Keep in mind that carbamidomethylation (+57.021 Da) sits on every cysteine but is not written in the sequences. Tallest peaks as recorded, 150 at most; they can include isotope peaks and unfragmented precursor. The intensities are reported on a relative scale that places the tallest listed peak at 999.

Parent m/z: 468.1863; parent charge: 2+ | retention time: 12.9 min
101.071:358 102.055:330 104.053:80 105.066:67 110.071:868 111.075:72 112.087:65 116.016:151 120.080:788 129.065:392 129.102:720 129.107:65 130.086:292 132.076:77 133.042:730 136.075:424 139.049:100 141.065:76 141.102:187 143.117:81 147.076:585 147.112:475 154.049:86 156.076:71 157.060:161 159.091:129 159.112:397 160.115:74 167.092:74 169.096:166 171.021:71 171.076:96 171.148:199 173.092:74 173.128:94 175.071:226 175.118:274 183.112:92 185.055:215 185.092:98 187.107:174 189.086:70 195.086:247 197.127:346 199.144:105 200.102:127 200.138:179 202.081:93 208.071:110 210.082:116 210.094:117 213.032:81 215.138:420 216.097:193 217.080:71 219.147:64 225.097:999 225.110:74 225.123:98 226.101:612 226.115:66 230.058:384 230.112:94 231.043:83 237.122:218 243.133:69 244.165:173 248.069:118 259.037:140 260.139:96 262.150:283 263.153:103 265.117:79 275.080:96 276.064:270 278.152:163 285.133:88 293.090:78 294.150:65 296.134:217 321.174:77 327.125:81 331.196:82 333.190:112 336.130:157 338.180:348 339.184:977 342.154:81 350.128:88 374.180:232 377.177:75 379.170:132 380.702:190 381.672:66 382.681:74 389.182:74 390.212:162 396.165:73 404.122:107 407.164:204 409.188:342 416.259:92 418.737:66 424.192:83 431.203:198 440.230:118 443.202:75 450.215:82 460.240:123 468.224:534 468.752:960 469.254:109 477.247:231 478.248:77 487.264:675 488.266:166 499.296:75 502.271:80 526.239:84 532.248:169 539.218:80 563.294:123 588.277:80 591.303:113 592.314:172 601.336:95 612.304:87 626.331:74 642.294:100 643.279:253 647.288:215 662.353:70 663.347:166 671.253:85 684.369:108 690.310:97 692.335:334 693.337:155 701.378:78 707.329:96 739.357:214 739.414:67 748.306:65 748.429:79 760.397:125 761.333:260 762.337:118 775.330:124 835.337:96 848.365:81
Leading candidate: CNETGHFA - 75%
Fragment annotation:
102.055  imm(E)
110.071  imm(H)
111.075  imm(H) iso1
120.080  imm(F)
133.042  a1
237.122  y2
275.080  b2
350.128  b6²⁺
374.180  y3
379.170  y7-H2O²⁺
404.122  b3
431.203  y4
532.248  y5
643.279  y6-H2O
775.330  y7

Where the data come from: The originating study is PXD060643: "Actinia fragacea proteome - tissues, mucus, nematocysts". The origin of the sample is Actinia fragacea. Conditions of this sample: extract: SDT buffer protein extract, trypsin digest. Proteolysis: trypsin. The fragmentation method was HCD, and the measurements were made on Q Exactive HF.